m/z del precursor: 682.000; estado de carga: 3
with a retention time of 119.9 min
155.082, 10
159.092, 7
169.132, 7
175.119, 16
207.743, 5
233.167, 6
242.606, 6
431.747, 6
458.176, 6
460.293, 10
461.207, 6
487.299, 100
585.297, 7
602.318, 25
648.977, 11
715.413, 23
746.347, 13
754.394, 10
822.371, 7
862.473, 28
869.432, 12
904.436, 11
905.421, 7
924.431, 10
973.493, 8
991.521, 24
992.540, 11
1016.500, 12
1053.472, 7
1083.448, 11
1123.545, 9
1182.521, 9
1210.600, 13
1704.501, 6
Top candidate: VPGFGETFSMEFLDPSKR - probable, 90%
Calculated mass: 2042.9772 Da
Bonds covered: 8 of 17
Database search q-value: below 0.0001
Protein match: Lysosomal phospholipase A and acyltransferase (Pla2g15, Q8VEB4)
Stretches of unproven order: G3-M10, P15-K17
Ions assigned: 155.08 (PG internal), 169.13 (a2), 175.12 (y1), 431.75 (y7^2), 487.30 (y4), 585.30 (y5-NH3), 602.32 (y5), 648.98 (y17^3), 715.41 (y6), 862.47 (y7), 904.44 (b9-H2O), 924.43 (y16^2), 973.49 (y8-H2O), 991.52 (y8), 1053.47 (b10), 1182.52 (b11)

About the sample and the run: Species sampled: Mus musculus. Cleavage enzyme: trypsin. Spectra were acquired by HCD fragmentation; the instrument was Orbitrap Exploris 480.